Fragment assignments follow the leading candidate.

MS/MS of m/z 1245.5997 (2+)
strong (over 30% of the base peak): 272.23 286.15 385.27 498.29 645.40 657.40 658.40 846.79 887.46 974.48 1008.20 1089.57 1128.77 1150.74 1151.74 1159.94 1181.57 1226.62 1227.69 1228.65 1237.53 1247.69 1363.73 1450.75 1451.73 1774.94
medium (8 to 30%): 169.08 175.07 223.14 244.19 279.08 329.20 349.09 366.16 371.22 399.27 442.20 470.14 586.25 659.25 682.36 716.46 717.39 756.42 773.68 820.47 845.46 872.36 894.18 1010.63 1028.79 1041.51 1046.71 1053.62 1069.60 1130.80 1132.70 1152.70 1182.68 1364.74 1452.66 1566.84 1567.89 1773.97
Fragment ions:
ion	m/z
y1	175.07
y2	272.23
b3	286.15
a4	371.22
b4	399.27
y4	498.29
y5	645.40
y11^2	682.36
y6	716.46
b7	717.39
y7	845.46
y15^2	887.46
y8	974.48
y18^2	1046.71
y9	1089.57
y20^2	1159.94
y10	1226.62
y11	1363.73
y11 iso1	1364.74
y12	1450.75
y12 iso1	1451.73
y15	1773.97
b16	1774.94
Interpretation: GDIIAC[Carbamidomethyl]SPLLSHHDEEAFPEPR
Posterior probability: 99%
Next best: n/a
Modifications: carbamidomethylation on C6; Theoretical neutral mass: 2489.1645 Da; Share of listed intensity explained: 38%; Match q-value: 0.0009; Source protein: Lanosterol 14-alpha-demethylase (Tb11.02.4080, Q385E8); Protein's organism: Trypanosoma brucei; Neutral mass: 2489.185 Da

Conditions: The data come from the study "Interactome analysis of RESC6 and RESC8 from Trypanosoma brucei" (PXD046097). Origin (species): Trypanosoma brucei. Sample conditions: strain: procyclic form 29-13; material: mitochondrial extract; extract: streptavidin pulldown of biotinylated proteins; genotype: RESC8-TurboID, RESC14 RNAi. The sample was digested using trypsin. Fragmentation by HCD; spectra measured on Orbitrap Fusion Lumos. Fragments were measured at unit resolution, so match them within 0.5 m/z.